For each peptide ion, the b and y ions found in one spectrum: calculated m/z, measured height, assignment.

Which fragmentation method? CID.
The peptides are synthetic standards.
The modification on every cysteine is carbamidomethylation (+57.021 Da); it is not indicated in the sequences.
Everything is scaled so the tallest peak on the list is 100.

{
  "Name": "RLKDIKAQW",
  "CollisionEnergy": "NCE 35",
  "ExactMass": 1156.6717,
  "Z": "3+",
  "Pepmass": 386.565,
  "peaks": [[205.097,32,"y_1+"],[257.161,34,"b_4++"],[270.192,10,"b_2+"],[313.703,11,"b_5++"],[323.190,3,"y_5++"],[333.156,2,"y_2+"],[377.750,16,"b_6++"],[380.703,100,"y_6++"],[398.287,17,"b_3+"],[404.193,10,"y_3+"],[413.269,8,"b_7++"],[477.298,100,"b_8++"],[501.293,1,"y_8++"],[513.314,14,"b_4+"],[532.288,12,"y_4+"],[626.398,2,"b_5+"],[645.372,8,"y_5+"],[754.493,2,"b_6+"],[760.399,2,"y_6+"],[825.531,2,"b_7+"],[888.494,1,"y_7+"],[1001.578,1,"y_8+"]]
}

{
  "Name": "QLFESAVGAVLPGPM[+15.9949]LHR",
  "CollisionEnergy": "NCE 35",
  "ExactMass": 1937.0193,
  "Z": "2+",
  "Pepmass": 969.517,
  "peaks": [[312.178,1,"y_2+"],[389.218,1,"b_3+"],[425.262,1,"y_3+"],[518.261,2,"b_4+"],[518.292,2,"y_9++"],[572.297,1,"y_4+"],[582.321,1,"y_11++"],[605.293,2,"b_5+"],[631.856,1,"y_12++"],[667.374,1,"y_13++"],[669.350,3,"y_5+"],[676.330,3,"b_6+"],[710.890,2,"y_14++"],[726.372,4,"y_6+"],[775.398,8,"b_7+"],[775.411,8,"y_15++"],[823.424,100,"y_7+"],[832.420,4,"b_8+"],[848.946,4,"y_16++"],[882.461,1,"b_17++"],[903.457,7,"b_9+"],[905.488,2,"y_17++"],[936.508,45,"y_8+"],[1002.525,13,"b_10+"],[1035.577,15,"y_9+"],[1106.614,8,"y_10+"],[1115.609,19,"b_11+"],[1163.635,33,"y_11+"],[1212.662,1,"b_12+"],[1262.704,10,"y_12+"],[1269.684,1,"b_13+"],[1333.741,3,"y_13+"],[1366.737,1,"b_14+"],[1420.773,3,"y_14+"],[1513.772,1,"b_15+"],[1549.816,1,"y_15+"],[1626.856,1,"b_16+"],[1696.884,1,"y_16+"],[1763.915,2,"b_17+"]]
}

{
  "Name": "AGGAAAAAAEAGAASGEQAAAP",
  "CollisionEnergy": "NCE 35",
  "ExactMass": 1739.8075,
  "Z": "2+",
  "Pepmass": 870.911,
  "peaks": [[258.145,12,"y_3+"],[328.162,2,"b_5+"],[329.182,3,"y_4+"],[399.199,3,"b_6+"],[457.241,23,"y_5+"],[470.236,13,"b_7+"],[541.273,16,"b_8+"],[586.283,3,"y_6+"],[612.310,20,"b_9+"],[643.305,32,"y_7+"],[730.337,53,"y_8+"],[741.353,44,"b_10+"],[801.374,56,"y_9+"],[812.390,83,"b_11+"],[929.432,54,"y_11+"],[940.448,54,"b_13+"],[1000.469,30,"y_12+"],[1011.485,100,"b_14+"],[1098.517,51,"b_15+"],[1129.512,17,"y_13+"],[1155.539,9,"b_16+"],[1200.549,22,"y_14+"],[1271.586,14,"y_15+"],[1284.582,9,"b_17+"],[1342.623,18,"y_16+"],[1412.640,12,"b_18+"],[1413.661,5,"y_17+"],[1483.677,12,"b_19+"],[1484.698,5,"y_18+"],[1554.714,78,"b_20+"],[1555.735,29,"y_19+"]]
}

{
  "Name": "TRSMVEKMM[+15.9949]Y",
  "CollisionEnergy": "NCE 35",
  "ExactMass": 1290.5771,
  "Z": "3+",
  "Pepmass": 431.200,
  "peaks": [[173.098,1,"b_3++"],[182.081,23,"y_1+"],[238.618,1,"b_4++"],[258.156,1,"b_2+"],[288.152,11,"b_5++"],[294.630,1,"y_4++"],[329.117,3,"y_2+"],[345.188,1,"b_3+"],[352.673,5,"b_6++"],[359.151,5,"y_5++"],[408.685,14,"y_6++"],[416.721,5,"b_7++"],[460.157,2,"y_3+"],[476.229,19,"b_4+"],[482.241,5,"b_8++"],[517.721,1,"y_8++"],[555.759,100,"b_9++"],[575.297,7,"b_5+"],[588.252,7,"y_4+"],[704.340,5,"b_6+"],[717.295,20,"y_5+"],[816.363,2,"y_6+"],[832.435,1,"b_7+"]]
}

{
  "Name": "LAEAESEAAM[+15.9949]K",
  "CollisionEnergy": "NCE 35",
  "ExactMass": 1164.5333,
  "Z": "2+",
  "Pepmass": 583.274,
  "peaks": [[185.128,21,"b_2+"],[283.136,1,"y_5++"],[294.148,13,"y_2+"],[314.171,23,"b_3+"],[326.652,1,"y_6++"],[365.185,23,"y_3+"],[385.208,22,"b_4+"],[391.173,1,"y_7++"],[426.692,1,"y_8++"],[436.222,41,"y_4+"],[491.213,36,"y_9++"],[514.251,30,"b_5+"],[526.732,14,"y_10++"],[565.265,32,"y_5+"],[601.283,7,"b_6+"],[652.297,100,"y_6+"],[730.325,13,"b_7+"],[781.340,71,"y_7+"],[801.362,13,"b_8+"],[852.377,76,"y_8+"],[872.400,9,"b_9+"],[981.419,71,"y_9+"],[1019.435,16,"b_10+"],[1052.456,10,"y_10+"]]
}

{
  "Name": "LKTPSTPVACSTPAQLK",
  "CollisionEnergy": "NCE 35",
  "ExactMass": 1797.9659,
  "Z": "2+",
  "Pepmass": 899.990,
  "peaks": [[260.197,1,"y_2+"],[343.234,14,"b_3+"],[388.255,1,"y_3+"],[440.287,1,"b_4+"],[448.266,1,"b_9++"],[459.293,1,"y_4+"],[488.250,1,"y_9++"],[527.319,3,"b_5+"],[528.281,1,"b_10++"],[537.784,1,"y_10++"],[556.345,30,"y_5+"],[571.797,1,"b_11++"],[586.311,14,"y_11++"],[622.321,1,"b_12++"],[628.366,9,"b_6+"],[636.834,8,"y_12++"],[657.393,7,"y_6+"],[670.848,1,"b_13++"],[680.350,1,"y_13++"],[725.419,1,"b_7+"],[728.877,57,"y_14++"],[744.425,13,"y_7+"],[770.395,17,"b_15++"],[779.401,65,"y_15++"],[824.488,4,"b_8+"],[826.937,6,"b_16++"],[843.448,10,"y_16++"],[904.456,6,"y_8+"],[975.493,24,"y_9+"],[1055.555,4,"b_10+"],[1074.561,3,"y_10+"],[1142.587,3,"b_11+"],[1171.614,100,"y_11+"],[1243.635,15,"b_12+"],[1272.662,11,"y_12+"],[1359.694,6,"y_13+"],[1411.725,6,"b_14+"],[1456.746,82,"y_14+"],[1539.784,9,"b_15+"],[1557.794,19,"y_15+"],[1652.868,1,"b_16+"]]
}

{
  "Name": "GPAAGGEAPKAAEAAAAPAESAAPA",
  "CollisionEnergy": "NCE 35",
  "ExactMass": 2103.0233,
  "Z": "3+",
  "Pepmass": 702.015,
  "peaks": [[226.119,1,"b_3+"],[258.145,1,"y_3+"],[297.156,1,"b_4+"],[329.182,1,"y_4+"],[354.177,1,"b_5+"],[411.199,1,"b_6+"],[416.214,1,"y_5+"],[418.717,1,"b_10++"],[454.235,1,"b_11++"],[540.241,1,"b_7+"],[545.257,1,"y_6+"],[554.275,1,"b_13++"],[589.794,1,"b_14++"],[611.278,2,"b_8+"],[625.312,3,"b_15++"],[660.831,7,"b_16++"],[708.331,1,"b_9+"],[713.346,2,"y_8+"],[747.383,1,"y_17++"],[780.394,1,"b_19++"],[782.902,1,"y_18++"],[784.384,3,"y_9+"],[836.426,1,"b_10+"],[844.916,1,"b_20++"],[847.423,1,"y_19++"],[855.421,1,"y_10+"],[875.934,1,"y_20++"],[888.432,1,"b_21++"],[904.445,1,"y_21++"],[907.463,1,"b_11+"],[923.950,7,"b_22++"],[926.458,1,"y_11+"],[959.469,100,"b_23++"],[975.482,1,"y_23++"],[978.500,1,"b_12+"],[997.495,1,"y_12+"],[1007.995,1,"b_24++"],[1107.543,1,"b_13+"],[1178.580,1,"b_14+"],[1197.575,1,"y_14+"],[1249.617,1,"b_15+"],[1320.654,1,"b_16+"],[1391.691,1,"b_17+"],[1693.839,1,"y_19+"]]
}